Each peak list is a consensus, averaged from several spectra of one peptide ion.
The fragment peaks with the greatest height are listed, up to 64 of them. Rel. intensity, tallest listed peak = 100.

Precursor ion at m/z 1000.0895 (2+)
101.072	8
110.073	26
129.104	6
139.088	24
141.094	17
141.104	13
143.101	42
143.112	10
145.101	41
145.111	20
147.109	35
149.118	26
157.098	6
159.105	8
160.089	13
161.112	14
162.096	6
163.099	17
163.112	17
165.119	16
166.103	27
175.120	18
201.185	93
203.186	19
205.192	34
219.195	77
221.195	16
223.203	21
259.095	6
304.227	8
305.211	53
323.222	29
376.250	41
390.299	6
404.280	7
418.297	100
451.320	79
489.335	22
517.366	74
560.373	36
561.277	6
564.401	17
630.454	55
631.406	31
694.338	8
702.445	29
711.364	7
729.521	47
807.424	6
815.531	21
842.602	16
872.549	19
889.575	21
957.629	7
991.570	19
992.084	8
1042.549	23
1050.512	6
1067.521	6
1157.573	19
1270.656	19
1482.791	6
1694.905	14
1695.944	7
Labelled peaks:
451.320 → y1
564.401 → y2
1042.549 → y7
1157.573 → y8
1270.656 → y9
1482.791 → y11
418.297 → b1
517.366 → b2
630.454 → b3
729.521 → b4
842.602 → b5
957.629 → b6
390.299 → a1
991.570 → precursor-NH3^2
305.211 → intact tag
992.084 → precursor-NH3^2 isotope
Proposed peptides:
#1 (itraq8)-LVLVLN(deam)C(cam)GSSSLK(itraq8) 0.99
Mods: an iTRAQ 8-plex tag on the N-terminus, deamidation on N6, carbamidomethylation on C7 and an iTRAQ 8-plex tag on K13; Bonds covered: 8 of 12; Protein match: Acetate kinase (ackA, P0A6A3); Protein positions: 5-17; Residues the ladder does not order: C7-S11

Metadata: organism=Escherichia coli. Fragmented using HCD.